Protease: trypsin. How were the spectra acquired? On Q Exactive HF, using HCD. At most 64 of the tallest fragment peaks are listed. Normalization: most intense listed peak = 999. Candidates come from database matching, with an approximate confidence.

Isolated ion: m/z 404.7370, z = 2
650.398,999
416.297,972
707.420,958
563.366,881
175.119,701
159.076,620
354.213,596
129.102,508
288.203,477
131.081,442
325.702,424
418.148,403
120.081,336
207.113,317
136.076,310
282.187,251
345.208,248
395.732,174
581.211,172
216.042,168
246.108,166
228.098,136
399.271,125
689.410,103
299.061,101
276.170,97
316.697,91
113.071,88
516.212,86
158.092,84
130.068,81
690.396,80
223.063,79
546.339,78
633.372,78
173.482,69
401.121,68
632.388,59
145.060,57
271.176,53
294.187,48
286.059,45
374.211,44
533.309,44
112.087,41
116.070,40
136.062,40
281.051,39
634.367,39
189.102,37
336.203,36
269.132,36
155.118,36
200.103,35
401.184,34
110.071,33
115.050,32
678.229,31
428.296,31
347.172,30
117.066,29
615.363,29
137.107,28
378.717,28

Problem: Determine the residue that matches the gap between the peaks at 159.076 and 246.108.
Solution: The peaks are 87.032 apart, matching serine (S) with residue mass 87.032.

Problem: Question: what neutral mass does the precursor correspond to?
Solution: Evaluating 2 × (m/z − 1.00728) gives 807.459 Da.

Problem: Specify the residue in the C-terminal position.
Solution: Arginine (R)

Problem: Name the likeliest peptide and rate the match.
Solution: {"TGSFKLR": "99%"}

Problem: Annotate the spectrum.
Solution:
immonium R-NH3	112.087
internal GS-CO	117.066
immonium F	120.081
a2	131.081
internal GS	145.060
y1-NH3	158.092
b2	159.076
y1	175.119
b3-H2O	228.098
b3	246.108
y2-NH3	271.176
internal FK	276.170
y4^2+	282.187
y2	288.203
y5-H2O^2+	316.697
y5^2+	325.702
y6-H2O^2+	345.208
y6^2+	354.213
parent-H2O^2+	395.732
y3-NH3	399.271
y3	416.297
y4-NH3	546.339
y4	563.366
y5-H2O	632.388
y5-NH3	633.372
y5	650.398
y6-H2O	689.410
y6-NH3	690.396
y6	707.420